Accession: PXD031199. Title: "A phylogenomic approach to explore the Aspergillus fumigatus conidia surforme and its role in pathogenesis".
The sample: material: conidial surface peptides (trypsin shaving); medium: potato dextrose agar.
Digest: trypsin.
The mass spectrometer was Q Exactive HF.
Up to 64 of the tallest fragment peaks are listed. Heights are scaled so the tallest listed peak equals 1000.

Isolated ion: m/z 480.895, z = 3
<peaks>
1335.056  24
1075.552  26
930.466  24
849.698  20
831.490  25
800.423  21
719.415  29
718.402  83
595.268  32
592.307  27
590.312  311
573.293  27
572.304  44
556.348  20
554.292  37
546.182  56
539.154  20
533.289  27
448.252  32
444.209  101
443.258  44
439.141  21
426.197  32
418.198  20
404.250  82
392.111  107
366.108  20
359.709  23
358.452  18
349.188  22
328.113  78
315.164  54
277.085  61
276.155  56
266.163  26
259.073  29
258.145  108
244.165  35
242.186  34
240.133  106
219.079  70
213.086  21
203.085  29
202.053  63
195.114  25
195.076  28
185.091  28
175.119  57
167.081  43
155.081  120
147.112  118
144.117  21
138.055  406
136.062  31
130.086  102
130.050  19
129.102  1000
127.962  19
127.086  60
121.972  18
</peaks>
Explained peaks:
| m/z | ion |
|---|---|
| 147.112 | y1 +K |
| 276.155 | y2 +E |
| 404.250 | y3 +K |
| 533.289 | y4 +E |
| 590.312 | y5 +G |
| 718.402 | y6 +K |
| 359.709 | y6^2 |
| 831.490 | y7 +L |
| 1075.552 | y9 +ED |
| 219.079 | b2 +AM(+15.99) |
| 129.102 | y1-18 |
| 130.086 | y1-17 |
| 258.145 | y2-18 |
| 572.304 | y5-18 |
| 573.293 | y5-17 |
| 155.081 | b2-64 |
| 546.182 | b5-64 |
| 315.164 | internal KGE |
| 392.111 | internal M(+15.99)ED |
| 443.258 | internal KGEK |
| 444.209 | internal GEKE |
Interpretation: AM(+15.99)M(+15.99)EDLKGEKEK, 99%
Mods: oxidation on M2 and oxidation on M3; Elemental formula: C58H101N15O23S2; Calculated mass: 1439.6636 Da; Matched intensity: 61%; Cleavages seen: 9 of 11; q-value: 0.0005; Residues the ladder does not order: A1-M2, E4-D5